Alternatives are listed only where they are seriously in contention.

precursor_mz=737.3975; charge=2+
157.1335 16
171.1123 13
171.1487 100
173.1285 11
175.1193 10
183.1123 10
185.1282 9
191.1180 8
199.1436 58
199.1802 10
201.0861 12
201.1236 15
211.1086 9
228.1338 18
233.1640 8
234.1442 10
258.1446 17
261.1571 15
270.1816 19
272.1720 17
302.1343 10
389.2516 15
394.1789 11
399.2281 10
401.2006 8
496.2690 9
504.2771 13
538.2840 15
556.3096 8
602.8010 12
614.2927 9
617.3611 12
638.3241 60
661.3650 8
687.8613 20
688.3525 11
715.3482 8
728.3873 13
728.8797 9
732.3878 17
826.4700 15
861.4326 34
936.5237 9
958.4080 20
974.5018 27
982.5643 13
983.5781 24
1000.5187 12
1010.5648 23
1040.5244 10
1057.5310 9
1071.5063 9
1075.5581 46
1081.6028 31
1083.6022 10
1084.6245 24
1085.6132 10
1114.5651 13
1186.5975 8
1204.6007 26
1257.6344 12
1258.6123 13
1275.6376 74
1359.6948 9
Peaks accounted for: 261.1571 y2; 389.2516 y3; 504.2771 y4; 617.3611 y5; 732.3878 y6; 861.4326 y7; 974.5018 y8; 1075.5581 y9; 538.2840 y9 2+; 1204.6007 y10; 602.8010 y10 2+; 1275.6376 y11; 638.3241 y11 2+; 687.8613 y12 2+; 199.1436 b2; 270.1816 b3; 399.2281 b4; 715.3482 y6-NH3; 1186.5975 y10-H2O; 1257.6344 y11-H2O; 1258.6123 y11-NH3; 171.1487 a2; 728.3873 precursor-H2O 2+; 728.8797 precursor-NH3 2+; 171.1123 int(VA); 201.0861 int(AE); 302.1343 int(AET); 401.2006 int(VAET)
Interpretation: VVAETLEDLDKNK
Assignment confidence: good, 90%
Runners-up: none found
Modifications: none
Elemental formula: C63H108N16O24
Mass error: +5.6 ppm
Explained intensity: 59%
Cleavages seen: 11 of 12
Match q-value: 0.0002
Measured neutral mass: 1472.780 Da
Order not fixed by the main ion series: N12-K13

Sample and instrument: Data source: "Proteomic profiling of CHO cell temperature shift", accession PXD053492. The sample under study is from Cricetulus griseus. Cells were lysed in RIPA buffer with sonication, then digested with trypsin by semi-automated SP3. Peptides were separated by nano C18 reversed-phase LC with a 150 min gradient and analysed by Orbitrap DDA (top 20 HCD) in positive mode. Experimental condition: strain: CHO-K1 (monoclonal antibody producing); material: cells; medium: SFM-II; treatment: temperature shift to 31 °C. Protein cleavage by trypsin. The instrument was Orbitrap Eclipse, and the fragmentation method was HCD.